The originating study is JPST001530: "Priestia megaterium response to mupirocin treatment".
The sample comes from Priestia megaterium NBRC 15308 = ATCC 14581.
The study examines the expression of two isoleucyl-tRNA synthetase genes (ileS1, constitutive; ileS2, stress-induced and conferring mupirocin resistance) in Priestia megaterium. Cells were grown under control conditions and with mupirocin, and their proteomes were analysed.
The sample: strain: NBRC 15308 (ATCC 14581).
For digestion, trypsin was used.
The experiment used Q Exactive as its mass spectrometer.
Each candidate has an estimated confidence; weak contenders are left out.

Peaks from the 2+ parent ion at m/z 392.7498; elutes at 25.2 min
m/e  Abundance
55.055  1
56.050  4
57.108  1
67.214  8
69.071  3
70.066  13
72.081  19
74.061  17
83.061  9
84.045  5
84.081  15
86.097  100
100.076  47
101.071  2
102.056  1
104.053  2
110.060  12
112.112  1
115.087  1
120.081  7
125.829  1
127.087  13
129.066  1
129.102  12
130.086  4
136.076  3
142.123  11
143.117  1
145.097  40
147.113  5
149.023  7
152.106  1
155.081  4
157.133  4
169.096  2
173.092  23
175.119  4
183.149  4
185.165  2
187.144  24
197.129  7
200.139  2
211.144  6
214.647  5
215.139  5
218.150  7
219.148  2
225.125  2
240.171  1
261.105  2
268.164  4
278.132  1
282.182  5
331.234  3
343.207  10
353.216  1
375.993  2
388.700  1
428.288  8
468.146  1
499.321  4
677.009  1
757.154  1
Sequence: ATLAPLAK 95%
Elemental formula: C36H65N9O10
Backbone bonds with an ion: 6 of 7
Observed mass: 783.485 Da
What each peak is:
| m/z | ion |
|---|---|
| 70.07 | imm(P) |
| 74.06 | imm(T) |
| 84.08 | imm(K-NH3) |
| 86.10 | imm(L/I) |
| 129.10 | y1-H2O |
| 130.09 | y1-NH3 |
| 145.10 | a2 |
| 147.11 | y1 |
| 155.08 | b2-H2O |
| 169.10 | internal-AP |
| 173.09 | b2 |
| 183.15 | internal-PL-CO |
| 187.14 | internal-TL-CO |
| 197.13 | internal-TL-H2O |
| 200.14 | y2-H2O |
| 211.14 | internal-PL |
| 214.65 | y4^2 |
| 215.14 | internal-TL |
| 218.15 | y2 |
| 268.16 | b3-H2O |
| 282.18 | internal-LAP |
| 331.23 | y3 |
| 353.22 | internal-APLA |
| 428.29 | y4 |
| 499.32 | y5 |